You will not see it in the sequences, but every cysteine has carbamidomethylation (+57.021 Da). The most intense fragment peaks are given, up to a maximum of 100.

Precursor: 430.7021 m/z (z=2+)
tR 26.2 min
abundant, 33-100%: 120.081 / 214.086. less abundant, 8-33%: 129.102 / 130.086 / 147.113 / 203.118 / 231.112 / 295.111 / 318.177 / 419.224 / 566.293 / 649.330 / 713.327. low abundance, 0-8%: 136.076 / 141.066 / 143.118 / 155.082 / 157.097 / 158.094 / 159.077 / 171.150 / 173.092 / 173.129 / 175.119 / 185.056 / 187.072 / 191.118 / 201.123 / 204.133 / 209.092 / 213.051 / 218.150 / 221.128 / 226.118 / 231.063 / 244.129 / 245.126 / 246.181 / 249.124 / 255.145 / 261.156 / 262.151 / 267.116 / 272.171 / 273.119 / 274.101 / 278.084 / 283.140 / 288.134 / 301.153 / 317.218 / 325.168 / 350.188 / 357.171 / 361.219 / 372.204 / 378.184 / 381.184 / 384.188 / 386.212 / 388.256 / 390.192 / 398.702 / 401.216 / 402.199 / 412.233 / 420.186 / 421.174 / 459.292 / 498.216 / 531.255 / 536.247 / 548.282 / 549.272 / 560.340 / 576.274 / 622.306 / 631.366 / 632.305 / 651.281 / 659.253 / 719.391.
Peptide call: FM(ox)FTGNK (very strong)
Modifications: oxidation on M2; Formula: C39H57N9O11S; Theoretical neutral mass: 859.3898 Da; Precursor mass error: -0.2 ppm; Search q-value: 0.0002; Observed mass: 859.390 Da; Residues the ladder does not order: none
Fragment annotation:
147.11: y1
261.16: y2
318.18: y3
419.22: y4
566.29: y5
713.33: y6
357.17: y6(2+)
295.11: b2
129.10: y1-H2O
130.09: y1-NH3
244.13: y2-NH3
301.15: y3-NH3
401.22: y4-H2O
402.20: y4-NH3
548.28: y5-H2O
549.27: y5-NH3
649.33: y6-CH4SO
325.17: y6-CH4SO(2+)
231.11: b2-CH4SO
536.25: b5-CH4SO
267.12: a2
398.70: precursor-CH4SO(2+)
141.07: int TG-H2O
159.08: int TG
221.13: int FT-CO
249.12: int FT
273.12: int TGN
420.19: int FTGN
120.08: F immonium

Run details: Experimental condition: organism: Metallosphaera javensis; material: whole cells; treatment: none (host monoculture). Protease for the digest: trypsin. Setup: Orbitrap Exploris 480, HCD.